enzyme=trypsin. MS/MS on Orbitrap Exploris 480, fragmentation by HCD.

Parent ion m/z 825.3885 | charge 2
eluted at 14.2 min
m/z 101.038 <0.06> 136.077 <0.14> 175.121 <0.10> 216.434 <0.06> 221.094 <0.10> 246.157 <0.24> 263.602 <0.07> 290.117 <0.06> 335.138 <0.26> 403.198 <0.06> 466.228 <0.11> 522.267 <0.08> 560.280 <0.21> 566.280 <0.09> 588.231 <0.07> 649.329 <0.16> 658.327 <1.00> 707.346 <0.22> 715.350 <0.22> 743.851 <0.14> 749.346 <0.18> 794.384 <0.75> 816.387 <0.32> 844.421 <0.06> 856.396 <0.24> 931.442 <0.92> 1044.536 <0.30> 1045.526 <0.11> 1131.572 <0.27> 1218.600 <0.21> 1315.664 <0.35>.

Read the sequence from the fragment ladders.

Precursor: m/z 825.3885; charge: 2+; neutral mass: 1648.762 Da.

In the y series, reading runs from the C-terminus and begins at water plus a proton (19.018):
y1 175.121: +156.103 = R
y2 246.157: +71.036 = A
y? 560.280: +314.123 = a gap (could be Q + W, in either order)
y? 707.346: +147.066 = F
y? 794.384: +87.038 = S
y? 931.442: +137.058 = H
y? 1044.536: +113.094 = L/I
y? 1131.572: +87.036 = S
y? 1218.600: +87.028 = S
y? 1315.664: +97.064 = P
From: last y ion; to: whole peptide (MH+); difference: 334.11 = a gap (residues unknown)

b series, N-terminal residue first, counted from a proton (1.007):
b2 221.094: +220.087 = a gap (could be G + Y, in either order)
b3 335.138: +114.044 = N
b? 856.396: +521.258 = a gap (residues unknown)

These singly charged ions give only part of the sequence: [220.087 Da]NPSSLHSF[314.123 Da]AR. I and L are not distinguished.

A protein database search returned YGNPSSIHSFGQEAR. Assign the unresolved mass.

The gap of 220.087 is YG, calculated 220.085.
The gap of 314.123 is GQE, calculated 314.123.
The whole peptide comes to 1648.759 Da, against 1648.762 measured.

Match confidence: secure
Peak assignments: y1 = 175.121, y2 = 246.157, y5 = 560.280, y6 = 707.346, y7 = 794.384, y8 = 931.442, y8^2+ = 466.228, y9 = 1044.536, y10 = 1131.572, y10^2+ = 566.280, y11 = 1218.600, y12 = 1315.664, y12^2+ = 658.327, y13^2+ = 715.350, y14^2+ = 743.851, b2 = 221.094, b3 = 335.138, b8 = 856.396, y12-H2O^2+ = 649.329, b6-H2O = 588.231, precursor-H2O^2+ = 816.387, int PSSIH = 522.267, imm. Y = 136.077